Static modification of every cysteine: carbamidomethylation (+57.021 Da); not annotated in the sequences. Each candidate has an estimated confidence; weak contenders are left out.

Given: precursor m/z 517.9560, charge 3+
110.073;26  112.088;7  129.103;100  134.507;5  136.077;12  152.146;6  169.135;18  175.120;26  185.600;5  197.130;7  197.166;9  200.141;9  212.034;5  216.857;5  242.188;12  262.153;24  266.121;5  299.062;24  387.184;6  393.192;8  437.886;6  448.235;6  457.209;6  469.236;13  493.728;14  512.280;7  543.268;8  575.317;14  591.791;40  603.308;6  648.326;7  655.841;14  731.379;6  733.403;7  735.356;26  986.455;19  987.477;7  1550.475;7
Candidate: KLKPVGGHCALESR
P(correct): 0.99
Calculated mass: 1550.8351 Da; Backbone bonds with an ion: 8 of 13; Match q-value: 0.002; Taxon: Mus musculus
Annotated peaks: {"175.120": "y1", "262.153": "y2", "575.317": "y5", "735.356": "y6", "986.455": "y9", "493.728": "y9^2", "543.268": "y10^2", "591.791": "y11^2", "655.841": "y12^2", "242.188": "b2", "512.280": "prec-17^3", "169.135": "internal-PV-28", "197.130": "internal-PV", "448.235": "internal-PVGGH", "110.073": "H immonium", "112.088": "R-17 immonium"}

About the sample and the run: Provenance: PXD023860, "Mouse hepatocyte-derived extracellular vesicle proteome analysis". Sample source (organism): Mus musculus. Sample details: strain: AML12; material: extracellular vesicles from hepatocyte conditioned medium; genotype: wild type; medium: serum-free medium; time: 48 h conditioning; extract: ultracentrifugation EV pellet. For digestion, trypsin was used. Acquired on Q Exactive.